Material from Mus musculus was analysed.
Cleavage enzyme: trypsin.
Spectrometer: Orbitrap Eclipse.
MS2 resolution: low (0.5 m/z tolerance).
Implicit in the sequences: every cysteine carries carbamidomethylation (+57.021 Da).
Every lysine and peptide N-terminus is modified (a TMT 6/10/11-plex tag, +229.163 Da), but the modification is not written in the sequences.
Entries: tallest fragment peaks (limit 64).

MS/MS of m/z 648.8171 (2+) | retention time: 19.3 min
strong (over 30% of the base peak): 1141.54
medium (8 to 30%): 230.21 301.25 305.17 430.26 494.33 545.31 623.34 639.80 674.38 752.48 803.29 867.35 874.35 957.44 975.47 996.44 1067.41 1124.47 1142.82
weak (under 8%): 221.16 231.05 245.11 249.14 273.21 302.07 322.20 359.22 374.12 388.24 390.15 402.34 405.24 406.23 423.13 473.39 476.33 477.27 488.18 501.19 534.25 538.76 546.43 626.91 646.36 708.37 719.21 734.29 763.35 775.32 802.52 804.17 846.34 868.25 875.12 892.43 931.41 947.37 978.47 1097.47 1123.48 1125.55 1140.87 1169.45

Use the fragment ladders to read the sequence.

Precursor m/z = 648.8171, charge = 2+, neutral mass = 1295.620 Da.

y ladder, starting at 19.018 for water plus a proton, read from the C-terminus:
y2 322.20: +303.18 = a gap, perhaps F + R, or M(+15.99) + R
y3 423.13: +100.93 = T
y4 494.33: +71.20 = A
y5 623.34: +129.01 = E
y6 752.48: +129.14 = E
y7 867.35: +114.87 = D
y8 996.44: +129.09 = E
Gap from the last y ion to MH+: 300.19 = A with the terminal +229.16

b ions: N-terminus first, starting mass one proton (1.007):
b1 301.25: +300.24 = A with the terminal +229.16
b2 430.26: +129.01 = E
b3 545.31: +115.05 = D
b4 674.38: +129.07 = E
b5 803.29: +128.91 = E
b6 874.35: +71.06 = A
b7 975.47: +101.12 = T
Between the last b ion and the whole peptide (MH+ - H2O): 303.15 = a gap, perhaps F + R, or M(+15.99) + R

That gives AEDEEAT(303.18 Da); these steps do not settle the rest.

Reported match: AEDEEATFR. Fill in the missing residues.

Gap 303.18 -> FR (303.170)
Calculated mass 1295.620 Da; observed 1295.620 Da.

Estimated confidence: 0.99
Explained peaks:
803.29,b(5)
752.48,y(6)
545.31,b(3)
874.35,b(6)
674.38,b(4)
494.33,y(4)
975.47,b(7)
957.44,b(7)-H2O
305.17,y(2)-NH3
623.34,y(5)
639.80,precursor-H2O 2+
996.44,y(8)
867.35,y(7)
430.26,b(2)
301.25,b(1)
273.21,a(1)
804.17,b(5) isotope
402.34,a(2)
646.36,a(4)
322.20,y(2)
406.23,y(3)-NH3
423.13,y(3)
734.29,y(6)-H2O
477.27,y(4)-NH3
405.24,y(3)-H2O
546.43,b(3) isotope
476.33,y(4)-H2O
868.25,y(7) isotope
978.47,y(8)-H2O